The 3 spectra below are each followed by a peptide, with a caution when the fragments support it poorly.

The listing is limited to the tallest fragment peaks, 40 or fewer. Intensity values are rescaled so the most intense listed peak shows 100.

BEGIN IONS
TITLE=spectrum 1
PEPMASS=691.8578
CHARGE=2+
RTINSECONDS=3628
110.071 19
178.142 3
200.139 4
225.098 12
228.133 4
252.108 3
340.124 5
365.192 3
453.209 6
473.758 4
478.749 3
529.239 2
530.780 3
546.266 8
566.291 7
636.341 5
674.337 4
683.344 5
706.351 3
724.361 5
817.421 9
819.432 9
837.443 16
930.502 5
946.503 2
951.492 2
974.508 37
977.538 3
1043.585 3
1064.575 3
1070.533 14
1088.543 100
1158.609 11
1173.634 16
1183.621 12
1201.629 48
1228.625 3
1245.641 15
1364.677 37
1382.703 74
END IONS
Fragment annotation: y4 546.266, y7 +GTL 817.421, y8 +L 930.502, y9 +L 1043.585, y10 +D 1158.609, y11 +S 1245.641, b2 +HS 225.098, b3 +D 340.124, b4 +L 453.209, b5 +L 566.291, b7 +GT 724.361, b8 +L 837.443, b9 +H 974.508, b10 +N 1088.543, b11 +L 1201.629, y4-17 529.239, y11-17 1228.625, b7-18 706.351, b8-18 819.432, b9-18^2 478.749, b10-18 1070.533, b11-18 1183.621, a9 946.503, a11 1173.634, p-17^2 683.344, p 1382.703, NL-28 internal 200.139, NL internal 228.133, HN internal 252.108, LHN internal 365.192, immonium H 110.071
Assignment: HSDLLGTLHNLY (confidence 99%)

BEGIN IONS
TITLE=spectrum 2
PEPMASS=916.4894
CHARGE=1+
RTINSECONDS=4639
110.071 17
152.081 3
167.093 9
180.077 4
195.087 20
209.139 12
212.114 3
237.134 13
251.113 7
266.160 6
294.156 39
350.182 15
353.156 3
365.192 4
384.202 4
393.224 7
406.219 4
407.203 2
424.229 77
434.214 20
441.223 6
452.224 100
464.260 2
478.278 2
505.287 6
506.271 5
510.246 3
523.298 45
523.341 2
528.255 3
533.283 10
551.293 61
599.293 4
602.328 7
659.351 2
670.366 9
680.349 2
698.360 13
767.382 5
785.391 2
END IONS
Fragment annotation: y5 602.328, b4 452.224, b5 +V 551.293, b6 +F 698.360, b7 +S 785.391, b4-18 434.214, b5-18 533.283, b6-18 680.349, b7-18 767.382, a4 424.229, a5 523.298, a6 670.366, HV-28 internal 209.139, HV internal 237.134, HVF internal 384.202, immonium H 110.071
Assignment: GKEHVFSL (confidence 45%); SAVGHVFSL (confidence 45%)
The fragments do not clearly separate these candidates.

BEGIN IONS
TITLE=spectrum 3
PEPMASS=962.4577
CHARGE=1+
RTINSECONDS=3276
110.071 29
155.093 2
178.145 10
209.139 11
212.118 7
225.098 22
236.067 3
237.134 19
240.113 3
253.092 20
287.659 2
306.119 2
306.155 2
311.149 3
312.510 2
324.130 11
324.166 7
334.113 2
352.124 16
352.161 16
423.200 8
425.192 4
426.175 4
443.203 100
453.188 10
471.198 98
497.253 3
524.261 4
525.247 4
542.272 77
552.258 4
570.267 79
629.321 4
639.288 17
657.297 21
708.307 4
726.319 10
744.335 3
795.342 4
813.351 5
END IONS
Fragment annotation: y6 629.321, b4 471.198, b5 +V 570.267, b6 +S 657.297, b7 +S 744.335, b4-18 453.188, b5-18 552.258, b6-18 639.288, b7-18 726.319, b8-18 813.351, a4 443.203, a5 542.272, HV-28 internal 209.139, DH-28 internal 225.098, HV internal 237.134, DH internal 253.092, HVS-18 internal 306.155, ADH internal 324.130, HVS internal 324.166, DHV internal 352.161, ADHV internal 423.200, immonium H 110.071
Assignment: FADHVSSSL (confidence 99%)

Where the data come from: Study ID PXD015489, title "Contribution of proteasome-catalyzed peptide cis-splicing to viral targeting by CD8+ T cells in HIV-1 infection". Organism of origin: Homo sapiens. Cells lysed, HLA-I complexes immunoprecipitated with W6/32, peptides acid-eluted, RP-HPLC fractionated (odd/even pools without beta2-microglobulin), label-free LC-MS/MS on Orbitrap Fusion Lumos with de novo sequencing. The peptides were analyzed without enzymatic digestion. Acquired on Orbitrap Fusion Lumos.